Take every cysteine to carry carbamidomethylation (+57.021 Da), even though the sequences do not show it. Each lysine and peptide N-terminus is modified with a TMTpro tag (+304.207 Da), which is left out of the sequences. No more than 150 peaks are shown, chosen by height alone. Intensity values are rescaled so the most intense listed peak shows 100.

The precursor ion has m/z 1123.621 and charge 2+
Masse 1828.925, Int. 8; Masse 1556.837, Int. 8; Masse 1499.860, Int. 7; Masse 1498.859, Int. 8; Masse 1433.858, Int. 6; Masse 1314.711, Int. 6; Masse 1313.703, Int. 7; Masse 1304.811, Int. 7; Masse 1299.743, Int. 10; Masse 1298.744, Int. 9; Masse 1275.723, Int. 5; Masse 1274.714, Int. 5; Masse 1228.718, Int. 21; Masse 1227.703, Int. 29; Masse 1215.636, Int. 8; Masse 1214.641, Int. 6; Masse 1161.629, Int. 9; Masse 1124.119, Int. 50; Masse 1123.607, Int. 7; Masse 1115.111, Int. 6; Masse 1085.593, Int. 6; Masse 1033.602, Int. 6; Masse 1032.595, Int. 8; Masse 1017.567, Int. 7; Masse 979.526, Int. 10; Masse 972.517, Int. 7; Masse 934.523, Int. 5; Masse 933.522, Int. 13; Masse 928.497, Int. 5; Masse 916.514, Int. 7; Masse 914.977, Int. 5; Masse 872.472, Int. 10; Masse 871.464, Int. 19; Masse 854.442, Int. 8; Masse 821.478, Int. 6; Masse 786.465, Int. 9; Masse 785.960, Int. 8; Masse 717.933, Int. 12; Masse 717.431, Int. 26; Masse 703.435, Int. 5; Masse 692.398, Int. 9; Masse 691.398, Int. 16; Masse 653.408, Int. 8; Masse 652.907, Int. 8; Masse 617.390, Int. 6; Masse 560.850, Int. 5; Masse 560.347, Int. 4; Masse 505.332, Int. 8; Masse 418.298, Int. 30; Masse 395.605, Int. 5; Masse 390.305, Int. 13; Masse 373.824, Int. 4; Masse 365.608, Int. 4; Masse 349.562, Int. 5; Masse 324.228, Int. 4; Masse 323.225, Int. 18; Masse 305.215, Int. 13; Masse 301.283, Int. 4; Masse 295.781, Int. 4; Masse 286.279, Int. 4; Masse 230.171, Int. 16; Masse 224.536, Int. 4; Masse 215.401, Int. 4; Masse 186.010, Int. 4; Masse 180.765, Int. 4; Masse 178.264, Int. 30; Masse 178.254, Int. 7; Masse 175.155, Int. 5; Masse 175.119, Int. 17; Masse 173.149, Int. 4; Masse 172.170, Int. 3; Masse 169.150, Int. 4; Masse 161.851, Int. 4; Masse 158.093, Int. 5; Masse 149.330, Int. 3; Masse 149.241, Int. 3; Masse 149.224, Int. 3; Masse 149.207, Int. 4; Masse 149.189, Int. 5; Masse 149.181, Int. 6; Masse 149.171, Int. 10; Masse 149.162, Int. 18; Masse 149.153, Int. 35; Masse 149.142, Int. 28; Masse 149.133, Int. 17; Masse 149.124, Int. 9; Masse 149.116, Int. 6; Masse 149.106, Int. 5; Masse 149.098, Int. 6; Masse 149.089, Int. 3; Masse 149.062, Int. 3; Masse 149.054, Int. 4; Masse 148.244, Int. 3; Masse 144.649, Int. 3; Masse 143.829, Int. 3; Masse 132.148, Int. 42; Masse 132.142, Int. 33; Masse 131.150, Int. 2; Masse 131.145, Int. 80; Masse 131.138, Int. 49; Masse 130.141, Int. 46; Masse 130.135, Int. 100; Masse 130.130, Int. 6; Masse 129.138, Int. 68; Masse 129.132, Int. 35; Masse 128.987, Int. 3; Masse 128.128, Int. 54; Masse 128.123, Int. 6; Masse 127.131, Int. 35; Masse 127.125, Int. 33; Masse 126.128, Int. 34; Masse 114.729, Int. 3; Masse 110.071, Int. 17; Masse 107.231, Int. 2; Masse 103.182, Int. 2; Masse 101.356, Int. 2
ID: LSGELEVELTPQGTLAER
Estimated confidence: 0.99
PTMs: only the fixed ones
Theoretical neutral mass: 2245.2126 Da
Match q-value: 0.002
Protein match: Succinyl-CoA:3-ketoacid coenzyme A transferase 1, mitochondrial (Oxct1, Q9D0K2)
Residues: 127-144
Measured neutral mass: 2245.227 Da
Peaks accounted for: 126.128 is tag reporter, 127.125 is tag reporter, 127.131 is tag reporter, 128.123 is tag reporter, 128.128 is tag reporter, 129.132 is tag reporter, 129.138 is tag reporter, 130.130 is tag reporter, 130.135 is tag reporter, 130.141 is tag reporter, 131.138 is tag reporter, 131.145 is tag reporter, 131.150 is tag reporter, 132.142 is tag reporter, 132.148 is tag reporter, 158.093 is y1-17, 175.119 is y1, 305.215 is whole tag, 390.305 is a1, 418.298 is b1, 505.332 is b2, 691.398 is b4, 692.398 is b4 13C, 786.465 is b5-18, 854.442 is y8-17, 871.464 is y8, 872.472 is y8 13C, 914.977 is y17^2+, 933.522 is b6, 934.523 is b6 13C, 972.517 is y9, 1032.595 is b7, 1033.602 is b7 13C, 1085.593 is y10, 1115.111 is prec-17^2+, 1161.629 is b8, 1214.641 is y11, 1215.636 is y11 13C, 1274.714 is b9, 1275.723 is b9 13C, 1313.703 is y12, 1314.711 is y12 13C, 1828.925 is y17

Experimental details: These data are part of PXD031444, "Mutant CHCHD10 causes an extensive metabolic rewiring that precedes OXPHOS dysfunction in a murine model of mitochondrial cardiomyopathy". Organism of origin: Mus musculus. Recorded for this sample: material: heart. Proteins were proteolysed with trypsin. Instrument: Orbitrap Fusion Lumos; fragmentation: HCD.